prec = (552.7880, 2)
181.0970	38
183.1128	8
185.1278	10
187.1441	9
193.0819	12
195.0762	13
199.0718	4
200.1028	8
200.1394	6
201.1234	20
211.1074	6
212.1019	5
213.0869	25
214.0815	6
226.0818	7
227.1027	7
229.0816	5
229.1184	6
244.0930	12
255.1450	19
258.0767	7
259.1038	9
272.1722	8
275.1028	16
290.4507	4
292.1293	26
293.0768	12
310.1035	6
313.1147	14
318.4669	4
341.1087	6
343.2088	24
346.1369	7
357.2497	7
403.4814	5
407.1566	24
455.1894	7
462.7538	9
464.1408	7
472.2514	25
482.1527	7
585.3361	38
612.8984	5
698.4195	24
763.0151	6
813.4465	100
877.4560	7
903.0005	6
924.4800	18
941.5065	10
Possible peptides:
1. YQDIIEAPR: 99%
Modifications: none | Formula: C49H77N13O16 | Theoretical neutral mass: 1103.5611 Da | Backbone bonds with an ion: 7 of 8 | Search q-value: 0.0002 | Organism: Chlorobaculum tepidum | Neutral mass: 1103.561 Da | Residues whose order the peaks leave open: P8-R9
Peaks accounted for: y2 272.1722 | y3 343.2088 | y4 472.2514 | y5 585.3361 | y6 698.4195 | y7 813.4465 | y8 941.5065 | b2 292.1293 | b3 407.1566 | y2-NH3 255.1450 | y8-NH3 924.4800 | b2-NH3 275.1028 | internal DI-CO 201.1234 | internal DI 229.1184 | internal QD 244.0930

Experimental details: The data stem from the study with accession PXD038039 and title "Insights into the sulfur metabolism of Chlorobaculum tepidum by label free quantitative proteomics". Sample from Chlorobaculum tepidum TLS. Recorded for this sample: material: extracellular sulfur globules; time: 40 hours post incubation. The protease used was trypsin. Frag. method: HCD.